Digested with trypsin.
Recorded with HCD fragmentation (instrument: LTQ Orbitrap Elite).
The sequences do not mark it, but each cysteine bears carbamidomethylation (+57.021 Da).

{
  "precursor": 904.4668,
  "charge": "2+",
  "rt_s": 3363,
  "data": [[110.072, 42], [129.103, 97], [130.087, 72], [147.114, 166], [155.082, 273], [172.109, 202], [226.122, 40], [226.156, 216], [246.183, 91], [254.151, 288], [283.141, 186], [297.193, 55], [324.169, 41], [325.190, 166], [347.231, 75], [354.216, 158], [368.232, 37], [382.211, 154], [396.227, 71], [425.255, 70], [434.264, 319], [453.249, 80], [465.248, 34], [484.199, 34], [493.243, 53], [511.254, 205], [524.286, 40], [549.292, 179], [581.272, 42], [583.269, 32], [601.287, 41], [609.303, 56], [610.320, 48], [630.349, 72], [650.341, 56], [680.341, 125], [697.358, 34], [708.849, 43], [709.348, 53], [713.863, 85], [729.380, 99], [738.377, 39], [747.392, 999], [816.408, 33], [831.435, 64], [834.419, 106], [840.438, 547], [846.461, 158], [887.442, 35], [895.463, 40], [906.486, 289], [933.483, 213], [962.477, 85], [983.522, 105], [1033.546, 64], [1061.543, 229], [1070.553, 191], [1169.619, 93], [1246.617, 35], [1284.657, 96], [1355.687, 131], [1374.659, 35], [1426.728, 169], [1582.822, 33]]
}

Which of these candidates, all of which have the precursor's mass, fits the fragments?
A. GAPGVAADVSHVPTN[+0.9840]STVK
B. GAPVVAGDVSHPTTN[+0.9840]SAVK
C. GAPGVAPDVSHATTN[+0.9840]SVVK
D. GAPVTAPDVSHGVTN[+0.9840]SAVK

The answer is A, GAPGVAADVSHVPTN[+0.9840]STVK. How many b and y ions does each candidate match? 25 for A, 6 for B, 11 for C and 8 for D.

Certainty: secure
Peak identities: 747.392 y7+ | 840.438 y17++ | 434.264 y4+ | 254.151 internal-PGV | 155.082 internal-PG | 1061.543 b12+ | 511.254 internal-PGVAAD | 1070.553 y10+ | 283.141 b4+ | 549.292 y5+ | 1426.728 y14+ | 325.190 internal-APGV | 147.114 y1+ | 846.461 y8+ | 354.216 a5+ | 382.211 b5+ | 1355.687 y13+ | 983.522 y9+ | 729.380 y7-H2O+ | 129.103 y1-H2O+ | 1284.657 y12+ | 1169.619 y11+ | 246.183 y2+ | 962.477 b11+ | 713.863 y14++ | 453.249 b6+ | 347.231 y3+ | 130.087 y1-NH3+ | 396.227 internal-PGVAA | 425.255 a6+ | 1033.546 a12+ | 831.435 y17-H2O++ | 650.341 y6+ | 110.072 H immonium | 324.169 internal-VSH | 601.287 internal-PTN[+0.9840]STV | 524.286 b7+ | 226.122 b3+ | 895.463 p-H2O++ | 738.377 b9+ | 1582.822 y16+